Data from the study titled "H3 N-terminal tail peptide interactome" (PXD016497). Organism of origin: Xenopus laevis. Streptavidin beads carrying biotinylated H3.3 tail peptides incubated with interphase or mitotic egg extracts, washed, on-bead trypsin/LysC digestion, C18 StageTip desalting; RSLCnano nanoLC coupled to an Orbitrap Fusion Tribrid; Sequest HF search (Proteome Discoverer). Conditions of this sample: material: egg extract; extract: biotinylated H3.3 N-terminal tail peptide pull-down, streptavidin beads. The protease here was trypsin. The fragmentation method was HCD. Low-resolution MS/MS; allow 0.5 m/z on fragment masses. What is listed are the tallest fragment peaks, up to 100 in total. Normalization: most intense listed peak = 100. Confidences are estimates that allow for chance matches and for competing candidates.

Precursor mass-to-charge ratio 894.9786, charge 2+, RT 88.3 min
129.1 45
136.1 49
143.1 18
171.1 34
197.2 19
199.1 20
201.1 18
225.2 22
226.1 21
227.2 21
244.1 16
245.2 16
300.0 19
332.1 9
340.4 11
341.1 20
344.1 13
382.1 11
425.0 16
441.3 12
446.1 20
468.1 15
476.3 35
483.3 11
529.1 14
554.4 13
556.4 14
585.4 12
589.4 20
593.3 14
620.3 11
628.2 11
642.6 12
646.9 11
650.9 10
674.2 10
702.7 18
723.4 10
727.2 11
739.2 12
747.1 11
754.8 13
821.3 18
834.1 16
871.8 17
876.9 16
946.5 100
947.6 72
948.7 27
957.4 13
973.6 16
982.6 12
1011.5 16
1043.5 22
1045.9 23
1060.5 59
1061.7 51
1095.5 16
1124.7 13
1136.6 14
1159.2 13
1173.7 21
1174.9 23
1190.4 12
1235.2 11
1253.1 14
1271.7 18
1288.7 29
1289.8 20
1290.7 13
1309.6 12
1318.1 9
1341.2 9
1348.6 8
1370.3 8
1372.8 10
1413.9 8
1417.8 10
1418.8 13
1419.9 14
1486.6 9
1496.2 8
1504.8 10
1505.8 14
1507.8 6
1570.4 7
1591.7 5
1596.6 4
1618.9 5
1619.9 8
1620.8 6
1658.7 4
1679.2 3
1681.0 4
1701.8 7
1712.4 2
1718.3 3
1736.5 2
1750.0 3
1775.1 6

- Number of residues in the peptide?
  16 residues long.

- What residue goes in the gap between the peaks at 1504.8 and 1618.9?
  A difference of 114.1 is observed; it matches asparagine (N), residue mass 114.0.

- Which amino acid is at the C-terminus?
  Arginine (R)

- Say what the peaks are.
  [(143.1, "a2"), (171.1, "b2"), (344.1, "a4"), (476.3, "y4"), (589.4, "y5"), (946.5, "y8"), (947.6, "y8 isotope"), (1060.5, "y9"), (1061.7, "y9 isotope"), (1173.7, "y10"), (1271.7, "y11-NH3"), (1288.7, "y11"), (1289.8, "y11 isotope"), (1417.8, "y12"), (1504.8, "y13"), (1618.9, "y14")]

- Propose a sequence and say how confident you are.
  AVNSEDLNPFLISTLR, probability 99%

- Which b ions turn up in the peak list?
  b2.

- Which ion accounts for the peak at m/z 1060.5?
  mz=1060.5; ion=y9; description=the last 9 residues (NPFLISTLR), charge 1+

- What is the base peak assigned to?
  The peak at m/z 946.5 is assigned to y8, which represents the last 8 residues (PFLISTLR), charge 1+.